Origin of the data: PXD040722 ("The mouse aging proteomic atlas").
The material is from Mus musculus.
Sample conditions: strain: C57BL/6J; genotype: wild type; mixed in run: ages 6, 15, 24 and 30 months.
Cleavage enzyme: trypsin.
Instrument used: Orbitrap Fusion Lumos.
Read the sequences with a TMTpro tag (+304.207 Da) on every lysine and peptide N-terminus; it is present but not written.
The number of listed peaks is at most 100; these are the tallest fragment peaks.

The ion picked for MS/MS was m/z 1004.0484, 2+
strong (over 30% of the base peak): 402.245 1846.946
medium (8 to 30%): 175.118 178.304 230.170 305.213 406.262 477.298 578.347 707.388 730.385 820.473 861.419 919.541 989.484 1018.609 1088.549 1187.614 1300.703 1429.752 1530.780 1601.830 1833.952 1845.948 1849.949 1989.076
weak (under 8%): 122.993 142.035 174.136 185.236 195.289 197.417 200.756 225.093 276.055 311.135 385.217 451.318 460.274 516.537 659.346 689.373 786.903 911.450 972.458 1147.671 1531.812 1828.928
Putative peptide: TATEIVVQMAAAN(deam)GIGR 0.99
Formula: C79[13C]7H148N22[15N]2O28S | Theoretical neutral mass: 2006.0791 Da | Error: +1.6 ppm | Matched intensity: 66% | From protein: Phosphoglucomutase-like protein 5 (Pgm5, Q8BZF8) | Protein positions: 74-90 | Organism: Mus musculus | Precursor neutral mass: 2006.082 Da | Order not shown by the fragments: A11-N13, G14-G16
Ions assigned:
* 175.118 = y1 +R
* 402.245 = y4 +GIG
* 659.346 = y7 +AAN(deam)
* 730.385 = y8 +A
* 861.419 = y9 +M
* 989.484 = y10 +Q
* 1088.549 = y11 +V
* 1187.614 = y12 +V
* 1300.703 = y13 +I
* 1429.752 = y14 +E
* 1530.780 = y15 +T
* 1601.830 = y16 +A
* 406.262 = b1 +T
* 477.298 = b2 +A
* 578.347 = b3 +T
* 707.388 = b4 +E
* 820.473 = b5 +I
* 919.541 = b6 +V
* 1018.609 = b7 +V
* 385.217 = y4-NH3
* 972.458 = y10-NH3
* 689.373 = b4-H2O
* 305.213 = tag ion